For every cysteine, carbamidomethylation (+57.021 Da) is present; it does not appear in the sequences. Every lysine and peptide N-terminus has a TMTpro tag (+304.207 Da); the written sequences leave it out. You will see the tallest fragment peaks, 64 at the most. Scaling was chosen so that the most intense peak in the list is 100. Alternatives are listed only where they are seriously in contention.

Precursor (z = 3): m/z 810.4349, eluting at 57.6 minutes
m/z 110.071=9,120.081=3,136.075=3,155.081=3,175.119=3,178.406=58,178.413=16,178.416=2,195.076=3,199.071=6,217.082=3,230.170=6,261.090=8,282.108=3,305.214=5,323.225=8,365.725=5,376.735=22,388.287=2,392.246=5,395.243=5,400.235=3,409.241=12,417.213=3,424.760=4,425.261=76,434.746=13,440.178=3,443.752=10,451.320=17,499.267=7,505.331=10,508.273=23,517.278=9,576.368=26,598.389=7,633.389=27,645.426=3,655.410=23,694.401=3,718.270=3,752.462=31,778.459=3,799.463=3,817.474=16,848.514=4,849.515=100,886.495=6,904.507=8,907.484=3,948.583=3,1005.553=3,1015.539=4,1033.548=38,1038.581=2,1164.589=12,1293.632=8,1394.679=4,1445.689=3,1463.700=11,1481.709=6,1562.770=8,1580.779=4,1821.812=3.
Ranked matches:
1. SLAGPSSEMETSVPPGFK: 99%
Mods: only the fixed ones; Chemical formula: C95[13C]14H175N21[15N]4O34S; Calculated mass: 2428.2805 Da; Share of listed intensity explained: 68%; Taxon: Homo sapiens; Termini: one end was not made by the enzyme
Peaks accounted for: 120.081 = immonium F, 155.081 = int(GP), 199.071 = int(SE-H2O), 217.082 = int(SE), 261.090 = int(EM), 305.214 = intact tag, 376.735 = y4++, 392.246 = b1, 425.261 = y5++, 451.320 = y1, 505.331 = b2, 576.368 = b3, 598.389 = y2, 633.389 = b4, 655.410 = y3, 752.462 = y4, 799.463 = b6-H2O, 817.474 = b6, 849.515 = y5, 886.495 = b7-H2O, 904.507 = b7, 948.583 = y6, 1005.553 = a8, 1015.539 = b8-H2O, 1033.548 = b8, 1164.589 = b9, 1293.632 = b10, 1394.679 = b11, 1463.700 = b12-H2O, 1481.709 = b12, 1562.770 = b13-H2O, 1580.779 = b13

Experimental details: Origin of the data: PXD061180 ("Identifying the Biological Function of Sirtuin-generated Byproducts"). Sample origin: Homo sapiens. The sample was digested using trypsin. Fragmentation: HCD; instrument: Orbitrap Fusion Lumos.